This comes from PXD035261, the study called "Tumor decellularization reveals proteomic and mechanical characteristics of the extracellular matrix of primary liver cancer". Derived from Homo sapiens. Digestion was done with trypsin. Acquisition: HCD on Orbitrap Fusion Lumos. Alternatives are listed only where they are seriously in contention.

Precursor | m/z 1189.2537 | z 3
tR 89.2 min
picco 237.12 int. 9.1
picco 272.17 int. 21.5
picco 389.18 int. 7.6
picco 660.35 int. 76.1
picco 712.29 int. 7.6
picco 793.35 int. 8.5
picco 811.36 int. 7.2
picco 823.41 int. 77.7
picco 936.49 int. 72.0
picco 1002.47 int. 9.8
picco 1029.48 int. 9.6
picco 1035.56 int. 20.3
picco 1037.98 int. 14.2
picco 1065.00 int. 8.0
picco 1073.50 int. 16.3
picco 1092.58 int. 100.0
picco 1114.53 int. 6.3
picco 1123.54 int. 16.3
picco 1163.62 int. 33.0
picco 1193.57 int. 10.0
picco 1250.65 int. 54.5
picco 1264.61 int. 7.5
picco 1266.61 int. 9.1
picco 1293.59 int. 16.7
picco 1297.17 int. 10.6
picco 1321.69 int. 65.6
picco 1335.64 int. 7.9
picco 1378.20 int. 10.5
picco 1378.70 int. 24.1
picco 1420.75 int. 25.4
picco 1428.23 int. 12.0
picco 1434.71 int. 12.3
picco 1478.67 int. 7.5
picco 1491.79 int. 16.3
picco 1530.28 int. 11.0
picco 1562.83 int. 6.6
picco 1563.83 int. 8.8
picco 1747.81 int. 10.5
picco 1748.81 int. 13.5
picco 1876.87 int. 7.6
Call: TYDQGFVYYRP(ox)AGGGVGAGAAAVASAGVIYPYQPR
Est. probability: 35%
Competing matches: other (65%)
Observed mass: 3564.739 Da
Identified fragments:
* 272.17 = y2 +PR
* 660.35 = y5 +PYQ
* 823.41 = y6 +Y
* 936.49 = y7 +I
* 1035.56 = y8 +V
* 1092.58 = y9 +G
* 1163.62 = y10 +A
* 1250.65 = y11 +S
* 1321.69 = y12 +A
* 1420.75 = y13 +V
* 1491.79 = y14 +A
* 1562.83 = y15 +A
* 1378.20 = y28++
* 712.29 = b6
* 811.36 = b7 +V
* 1293.59 = b10 +YYR
* 1747.81 = b16
* 1002.47 = b20++
* 1037.98 = b21++ +A
* 1073.50 = b22++ +A
* 793.35 = b7-H2O
* 1029.48 = b21-NH3++
* 1065.00 = b22-NH3++
* 1114.53 = b23-NH3++
* 1193.57 = b25-NH3++
* 237.12 = a2
* 389.18 = internal PYQ
* 1378.70 = y28++ M+1
* 1563.83 = y15 M+1
* 1748.81 = b16 M+1